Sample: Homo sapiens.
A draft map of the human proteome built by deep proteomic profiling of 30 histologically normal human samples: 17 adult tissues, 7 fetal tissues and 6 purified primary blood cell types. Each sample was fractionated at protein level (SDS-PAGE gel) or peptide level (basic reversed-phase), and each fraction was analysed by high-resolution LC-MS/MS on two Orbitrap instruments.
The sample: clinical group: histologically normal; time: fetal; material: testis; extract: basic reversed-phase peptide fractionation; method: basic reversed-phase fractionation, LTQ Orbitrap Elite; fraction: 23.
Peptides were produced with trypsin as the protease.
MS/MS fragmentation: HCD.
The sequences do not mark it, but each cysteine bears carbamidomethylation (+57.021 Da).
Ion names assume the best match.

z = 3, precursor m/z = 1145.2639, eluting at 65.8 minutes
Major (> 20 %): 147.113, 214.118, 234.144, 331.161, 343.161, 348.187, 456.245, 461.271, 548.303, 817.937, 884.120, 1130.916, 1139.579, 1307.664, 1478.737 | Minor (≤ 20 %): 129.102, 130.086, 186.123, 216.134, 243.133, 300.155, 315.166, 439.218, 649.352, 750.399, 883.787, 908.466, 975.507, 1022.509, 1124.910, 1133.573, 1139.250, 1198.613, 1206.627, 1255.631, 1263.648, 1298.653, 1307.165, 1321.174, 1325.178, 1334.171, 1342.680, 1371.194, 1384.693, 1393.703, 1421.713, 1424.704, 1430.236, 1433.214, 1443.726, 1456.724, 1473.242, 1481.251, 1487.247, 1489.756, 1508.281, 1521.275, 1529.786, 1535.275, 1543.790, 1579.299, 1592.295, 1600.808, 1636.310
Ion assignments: 147.11 y1 +K, 234.14 y2 +S, 348.19 y3 +N, 461.27 y4 +L, 548.30 y5 +S, 649.35 y6 +T, 750.40 y7 +T, 908.47 y9 +SA, 1022.51 y10 +N, 817.94 y15 2+, 975.51 y18 2+ +LSD, 1325.18 y24 2+, 1433.21 y26 2+ +TD, 1489.76 y27 2+ +L, 214.12 b2 +(carb)-GI, 343.16 b3 +E, 456.25 b4 +I, 1206.63 b21 2+, 1263.65 b22 2+ +N, 1307.17 b23 2+ +S, 1342.68 b24 2+ +A, 1443.73 b26 2+ +TT, 1487.25 b27 2+ +S, 1543.79 b28 2+ +L, 1600.81 b29 2+ +N, 129.10 y1-H2O, 130.09 y1-NH3, 216.13 y2-H2O, 331.16 y3-NH3, 1424.70 y26-NH3 2+, 1481.25 y27-NH3 2+, 1298.65 b23-NH3 2+, 1334.17 b24-NH3 2+, 1384.69 b25-NH3 2+, 1478.74 b27-NH3 2+, 1535.28 b28-NH3 2+, 1592.30 b29-NH3 2+, 186.12 a2, 315.17 a3, 1139.25 precursor-H2O 3+, 1139.58 precursor-NH3 3+, 243.13 int IE, 1307.66 b23 2+ isotope
Candidate: (carb)-GIEILTDMSRPVELSDRETLLNSATTSLNSK - high
Molecular formula: C143H245N41O54S
Matched intensity: 76%
From protein: T-complex protein 1 subunit delta (CCT4, P50991)
Residues: 144-174
Species: Homo sapiens
Measured neutral mass: 3432.770 Da